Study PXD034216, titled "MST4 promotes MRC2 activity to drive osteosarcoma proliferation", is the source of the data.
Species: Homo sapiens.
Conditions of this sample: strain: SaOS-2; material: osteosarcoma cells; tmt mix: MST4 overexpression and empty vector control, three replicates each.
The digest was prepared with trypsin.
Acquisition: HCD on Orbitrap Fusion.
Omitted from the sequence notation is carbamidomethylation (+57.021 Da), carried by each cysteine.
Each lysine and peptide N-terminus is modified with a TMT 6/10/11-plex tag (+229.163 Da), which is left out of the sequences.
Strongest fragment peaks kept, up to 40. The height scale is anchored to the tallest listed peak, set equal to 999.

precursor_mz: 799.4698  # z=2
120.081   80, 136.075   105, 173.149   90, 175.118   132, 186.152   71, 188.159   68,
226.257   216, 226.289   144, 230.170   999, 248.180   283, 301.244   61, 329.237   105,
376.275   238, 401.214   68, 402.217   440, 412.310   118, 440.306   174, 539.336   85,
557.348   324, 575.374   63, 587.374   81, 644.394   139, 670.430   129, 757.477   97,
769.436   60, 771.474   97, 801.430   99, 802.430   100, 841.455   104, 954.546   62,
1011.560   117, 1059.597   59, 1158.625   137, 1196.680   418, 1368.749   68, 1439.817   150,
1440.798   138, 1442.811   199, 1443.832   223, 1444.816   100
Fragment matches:
ion	m/z
y1 +K	376.275
y2 +Y	539.336
y5 +TSN	841.455
y6 +L	954.546
y7 +G	1011.560
y8 +F	1158.625
b2 +PI	440.306
b3 +F	587.374
b4 +G	644.394
b5 +L	757.477
b8 +TSN	1059.597
a2	412.310
F immonium	120.081
Y immonium	136.075
tag ion	230.170
Potential peptides:
1) PIFGLTSNYK (confidence 0.99)
Modifications: only the fixed ones
Elemental formula: C70[13C]8H122N14[15N]2O19
Monoisotopic mass: 1596.9281 Da
Mass error: -1.9 ppm
Matched intensity: 40%
Protein match: Protein IWS1 homolog (IWS1, Q96ST2)
Position in protein: 688-697
Species: Homo sapiens
Measured neutral mass: 1596.925 Da